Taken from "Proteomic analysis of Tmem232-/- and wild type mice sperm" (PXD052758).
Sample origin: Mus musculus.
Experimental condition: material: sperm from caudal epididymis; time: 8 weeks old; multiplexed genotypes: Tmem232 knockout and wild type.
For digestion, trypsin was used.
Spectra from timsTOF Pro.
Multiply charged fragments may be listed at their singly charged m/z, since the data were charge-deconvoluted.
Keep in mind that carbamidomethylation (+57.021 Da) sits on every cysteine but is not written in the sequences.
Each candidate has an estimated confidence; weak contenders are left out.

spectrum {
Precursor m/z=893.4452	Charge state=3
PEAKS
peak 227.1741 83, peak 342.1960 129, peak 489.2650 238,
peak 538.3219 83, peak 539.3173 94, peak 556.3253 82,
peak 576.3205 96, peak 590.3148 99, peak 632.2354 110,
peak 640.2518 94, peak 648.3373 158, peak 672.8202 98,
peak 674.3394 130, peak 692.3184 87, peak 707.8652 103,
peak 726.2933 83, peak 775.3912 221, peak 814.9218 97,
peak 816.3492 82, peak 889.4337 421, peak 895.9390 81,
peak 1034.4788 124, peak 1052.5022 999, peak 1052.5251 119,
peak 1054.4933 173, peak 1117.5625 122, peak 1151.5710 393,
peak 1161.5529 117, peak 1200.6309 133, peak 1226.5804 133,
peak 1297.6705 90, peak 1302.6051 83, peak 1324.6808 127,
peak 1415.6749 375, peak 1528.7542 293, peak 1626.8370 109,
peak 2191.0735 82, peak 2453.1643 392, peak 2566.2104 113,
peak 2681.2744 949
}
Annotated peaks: y(10) 1052.5022 | y(9) 889.4337 | y(11) 1151.5710 | y(5) 489.2650 | y(8) 775.3912 | y(22)(2+) 1226.5804 | b(3) 342.1960 | y(10)-18 1034.4788 | b(14) 1626.8370 | y(6) 590.3148 | b(2) 227.1741 | b(5)-18 538.3219 | b(5) 556.3253
Top hit: IIDTLKPNQCCALVYNQGTTGPSK
Estimated confidence: 0.90
Other possibilities: none in contention
Modifications: only the fixed ones; Monoisotopic mass: 2677.3204 Da; Error: -2.5 ppm; Share of listed intensity explained: 41%; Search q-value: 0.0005; Protein's organism: Mus musculus; Precursor neutral mass: 2677.314 Da; Residues whose order the peaks leave open: T4-L5, K6-L13, Q17-G18, T20-K24